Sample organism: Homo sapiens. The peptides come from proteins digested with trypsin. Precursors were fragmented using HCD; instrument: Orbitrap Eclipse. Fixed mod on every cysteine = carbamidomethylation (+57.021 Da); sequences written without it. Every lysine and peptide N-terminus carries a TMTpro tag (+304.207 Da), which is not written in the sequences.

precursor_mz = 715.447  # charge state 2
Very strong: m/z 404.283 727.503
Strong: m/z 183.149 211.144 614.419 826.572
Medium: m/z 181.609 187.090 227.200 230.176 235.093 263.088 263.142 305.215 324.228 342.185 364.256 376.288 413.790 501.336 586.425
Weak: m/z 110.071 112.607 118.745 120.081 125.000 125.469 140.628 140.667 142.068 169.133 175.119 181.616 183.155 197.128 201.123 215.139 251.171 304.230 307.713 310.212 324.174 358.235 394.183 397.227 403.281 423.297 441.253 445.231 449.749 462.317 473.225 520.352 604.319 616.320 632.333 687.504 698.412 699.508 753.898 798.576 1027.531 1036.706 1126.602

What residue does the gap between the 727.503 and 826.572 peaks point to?
The spacing of 99.069 matches valine (V), whose residue mass is 99.068.

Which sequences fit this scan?
1. VPIIVPIMML, 99%

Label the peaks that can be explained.
internal VP-CO (169.13), internal PI-CO (183.15), internal VP (197.13), internal PI (211.14), internal MM-CO (235.09), internal MM (263.09), y(2) (263.14), tag ion (305.22), internal IVP (310.21), internal PII (324.23), internal PIM (342.19), a(1) (376.29), y(3) (394.18), b(1) (404.28), internal PIIV (423.30), internal VPIM (441.25), internal PIMM (473.23), b(2) (501.34), internal PIIVP (520.35), a(3) (586.43), y(5) (604.32), b(3) (614.42), a(4) (699.51), b(4) (727.50), a(5) (798.58), b(5) (826.57), b(7) (1036.71)

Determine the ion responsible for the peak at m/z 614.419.
That's b(3) at m/z 614.419, in other words the first 3 residues (VPI), charge 1+.